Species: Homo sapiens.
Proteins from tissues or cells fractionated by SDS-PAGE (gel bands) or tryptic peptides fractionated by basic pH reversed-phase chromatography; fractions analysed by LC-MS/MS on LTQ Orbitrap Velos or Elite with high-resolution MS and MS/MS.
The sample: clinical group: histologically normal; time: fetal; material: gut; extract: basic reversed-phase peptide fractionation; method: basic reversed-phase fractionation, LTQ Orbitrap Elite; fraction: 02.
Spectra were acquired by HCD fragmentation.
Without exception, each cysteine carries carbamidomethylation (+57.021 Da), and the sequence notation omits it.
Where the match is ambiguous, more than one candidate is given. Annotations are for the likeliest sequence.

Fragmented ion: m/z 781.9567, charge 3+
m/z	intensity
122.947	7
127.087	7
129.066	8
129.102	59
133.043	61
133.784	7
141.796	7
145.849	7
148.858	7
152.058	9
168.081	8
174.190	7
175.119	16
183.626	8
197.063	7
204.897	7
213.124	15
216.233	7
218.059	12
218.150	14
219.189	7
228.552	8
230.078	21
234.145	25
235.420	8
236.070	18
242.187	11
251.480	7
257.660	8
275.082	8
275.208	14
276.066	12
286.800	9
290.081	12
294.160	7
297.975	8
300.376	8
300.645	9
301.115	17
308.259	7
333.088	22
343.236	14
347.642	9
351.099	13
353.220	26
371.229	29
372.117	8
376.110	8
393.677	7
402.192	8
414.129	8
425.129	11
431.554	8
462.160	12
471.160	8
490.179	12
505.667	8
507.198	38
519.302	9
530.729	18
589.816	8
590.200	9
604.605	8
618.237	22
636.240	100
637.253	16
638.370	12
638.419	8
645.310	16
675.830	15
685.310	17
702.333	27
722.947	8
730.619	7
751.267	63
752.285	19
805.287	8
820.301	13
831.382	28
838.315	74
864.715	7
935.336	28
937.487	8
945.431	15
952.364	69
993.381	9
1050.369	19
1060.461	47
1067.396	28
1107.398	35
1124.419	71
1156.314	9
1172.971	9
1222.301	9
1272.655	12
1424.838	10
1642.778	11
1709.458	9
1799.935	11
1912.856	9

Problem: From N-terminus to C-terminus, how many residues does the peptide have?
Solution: The peptide has 20 residues.

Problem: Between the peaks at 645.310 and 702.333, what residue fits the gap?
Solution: That is a gap of 57.023, so it matches glycine (G) (residue mass 57.021).

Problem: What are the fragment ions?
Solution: 236.070 (y2); 351.099 (y3); 507.198 (y4); 636.240 (y5); 751.267 (y6); 838.315 (y7); 242.187 (b2); 371.229 (b3); 645.310 (b5); 702.333 (b6); 831.382 (b7); 530.729 (b9++); 218.059 (y2-H2O); 333.088 (y3-H2O); 490.179 (y4-NH3); 618.237 (y5-H2O); 820.301 (y7-H2O); 353.220 (b3-H2O); 685.310 (b6-NH3); 343.236 (a3); 301.115 (int(NGE)); 133.043 (imm C(cam))

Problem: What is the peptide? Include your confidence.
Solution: KLECNGENDCGDNSDERDCG (confidence 99%)

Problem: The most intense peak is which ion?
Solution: At m/z 636.240: y5, corresponding to the last 5 residues (ERDCG), charge 1+.

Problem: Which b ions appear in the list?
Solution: b2, b3, b5, b6, b7 and b9.

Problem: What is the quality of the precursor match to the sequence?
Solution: Using the theoretical m/z of 781.9551, one obtains an error of +2.1 ppm.

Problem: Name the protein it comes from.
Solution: Complement component C6 (C6, P13671), residues 155 to 174.